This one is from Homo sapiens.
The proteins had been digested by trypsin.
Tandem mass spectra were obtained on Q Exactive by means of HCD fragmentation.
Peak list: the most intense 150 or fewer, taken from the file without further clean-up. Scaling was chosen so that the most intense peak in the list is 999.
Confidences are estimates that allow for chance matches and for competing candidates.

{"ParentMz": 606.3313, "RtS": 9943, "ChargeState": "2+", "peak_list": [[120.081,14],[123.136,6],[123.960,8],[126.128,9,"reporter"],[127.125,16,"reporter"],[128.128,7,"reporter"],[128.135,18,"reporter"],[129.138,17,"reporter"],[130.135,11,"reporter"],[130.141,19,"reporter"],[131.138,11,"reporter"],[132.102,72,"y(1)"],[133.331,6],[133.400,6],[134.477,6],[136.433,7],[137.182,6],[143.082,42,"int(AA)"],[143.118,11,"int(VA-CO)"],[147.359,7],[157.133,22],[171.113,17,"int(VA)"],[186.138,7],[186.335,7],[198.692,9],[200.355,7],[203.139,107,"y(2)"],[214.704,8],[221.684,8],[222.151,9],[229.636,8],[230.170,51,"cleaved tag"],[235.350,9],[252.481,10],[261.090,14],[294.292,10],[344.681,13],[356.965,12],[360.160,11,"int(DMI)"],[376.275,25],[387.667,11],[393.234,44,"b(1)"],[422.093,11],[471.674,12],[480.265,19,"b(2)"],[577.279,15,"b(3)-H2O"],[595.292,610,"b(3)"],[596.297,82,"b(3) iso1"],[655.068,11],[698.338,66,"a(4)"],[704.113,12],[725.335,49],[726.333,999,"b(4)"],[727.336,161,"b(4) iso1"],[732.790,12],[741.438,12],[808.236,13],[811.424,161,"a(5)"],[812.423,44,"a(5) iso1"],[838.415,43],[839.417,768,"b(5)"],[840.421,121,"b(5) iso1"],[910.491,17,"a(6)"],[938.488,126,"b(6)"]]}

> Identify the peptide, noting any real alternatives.
1. (tmt)-YSDMIVAAI: 0.99

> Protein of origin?
Histone H1.0 (H1-0, P07305), residues 28 to 36.